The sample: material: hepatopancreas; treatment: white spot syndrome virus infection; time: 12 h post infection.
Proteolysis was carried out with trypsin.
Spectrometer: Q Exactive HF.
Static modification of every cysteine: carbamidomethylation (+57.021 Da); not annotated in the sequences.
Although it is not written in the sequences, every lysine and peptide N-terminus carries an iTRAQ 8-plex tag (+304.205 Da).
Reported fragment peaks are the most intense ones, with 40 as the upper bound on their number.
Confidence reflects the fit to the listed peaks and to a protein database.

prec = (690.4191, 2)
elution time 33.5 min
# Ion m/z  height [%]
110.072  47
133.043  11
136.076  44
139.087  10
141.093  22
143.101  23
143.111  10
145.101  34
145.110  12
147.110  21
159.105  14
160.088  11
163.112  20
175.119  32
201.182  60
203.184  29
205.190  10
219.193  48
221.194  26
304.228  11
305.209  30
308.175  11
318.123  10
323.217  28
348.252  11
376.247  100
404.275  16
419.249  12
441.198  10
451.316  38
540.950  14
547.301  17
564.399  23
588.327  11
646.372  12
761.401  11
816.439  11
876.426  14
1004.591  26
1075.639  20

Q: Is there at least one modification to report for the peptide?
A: No reportable modification.

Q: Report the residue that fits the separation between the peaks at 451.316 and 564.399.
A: For a gap of 113.083, the match is leucine or isoleucine (L/I), with residue mass 113.084.

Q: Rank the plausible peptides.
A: APDLDIK
Confidence in the match: probable, 85%
Also possible: none

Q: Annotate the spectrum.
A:
| m/z | ion |
|---|---|
| 451.32 | y1 +K |
| 564.40 | y2 +I |
| 1004.59 | y6 |
| 376.25 | b1 +A |
| 588.33 | b3 +PD |
| 816.44 | b5 +LD |
| 348.25 | a1 |
| 441.20 | internal PDLD |
| 305.21 | cleaved tag |

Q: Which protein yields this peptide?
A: Nose resistant to fluoxetine protein 6 (C7M84_009087, A0A3R7MMH9), residues 26 to 32 (other genes whose proteins hold it: 1).

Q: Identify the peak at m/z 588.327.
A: Assignment for m/z 588.327: b3, i.e. the first 3 residues (APD), charge 1+.

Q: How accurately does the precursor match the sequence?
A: The calculated m/z is 690.4213, so the error is -3.3 ppm.

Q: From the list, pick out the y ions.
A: y1, y2 and y6.